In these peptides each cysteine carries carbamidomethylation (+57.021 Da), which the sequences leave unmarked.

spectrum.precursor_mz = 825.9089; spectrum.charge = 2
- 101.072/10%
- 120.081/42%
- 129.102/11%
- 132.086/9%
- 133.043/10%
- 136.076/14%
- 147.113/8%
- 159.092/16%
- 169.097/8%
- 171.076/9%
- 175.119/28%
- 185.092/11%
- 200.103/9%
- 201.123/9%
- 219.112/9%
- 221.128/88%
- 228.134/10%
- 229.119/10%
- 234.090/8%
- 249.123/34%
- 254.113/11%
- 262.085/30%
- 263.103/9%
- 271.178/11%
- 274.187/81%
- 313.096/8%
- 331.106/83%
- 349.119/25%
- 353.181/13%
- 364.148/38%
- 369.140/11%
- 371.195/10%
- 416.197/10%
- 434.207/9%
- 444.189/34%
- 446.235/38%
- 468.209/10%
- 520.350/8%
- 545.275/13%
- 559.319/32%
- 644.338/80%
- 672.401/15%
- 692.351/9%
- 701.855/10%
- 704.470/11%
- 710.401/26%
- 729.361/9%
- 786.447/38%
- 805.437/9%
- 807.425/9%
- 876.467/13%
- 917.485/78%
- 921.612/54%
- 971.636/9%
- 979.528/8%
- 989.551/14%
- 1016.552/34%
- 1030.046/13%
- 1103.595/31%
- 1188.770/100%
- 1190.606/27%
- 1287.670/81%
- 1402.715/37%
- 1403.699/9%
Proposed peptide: TFDPSSVMNLIGDVR
Estimated confidence: near certain, 99%
Mods: none
Elemental formula: C71H115N19O24S
Precursor error: -3.1 ppm
Precursor neutral mass: 1649.803 Da
Stretches of unproven order: T1-F2, G12-D13
What each peak is:
175.119: y1 +R
274.187: y2 +V
446.235: y4 +GD
559.319: y5 +I
672.401: y6 +L
786.447: y7 +N
917.485: y8 +M
1016.552: y9 +V
1103.595: y10 +S
1190.606: y11 +S
1287.670: y12 +P
644.338: y12^2
701.855: y13^2 +D
249.123: b2 +TF
364.148: b3 +D
221.128: a2
185.092: internal-PS
228.134: internal-NL
263.103: internal-FD
120.081: imm F

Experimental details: The sample under study is from Marchantia polymorpha. Recorded for this sample: run type: fraction series; material: thallus with rhizoids; pooled conditions: Tak-1, Tak-2, Mpfer-1, Mpmri-1; extract: strong cation exchange fractionation; fraction: SCX fraction 7. The proteins were cleaved with trypsin. The spectra come from Q Exactive Plus, and fragmentation was by HCD.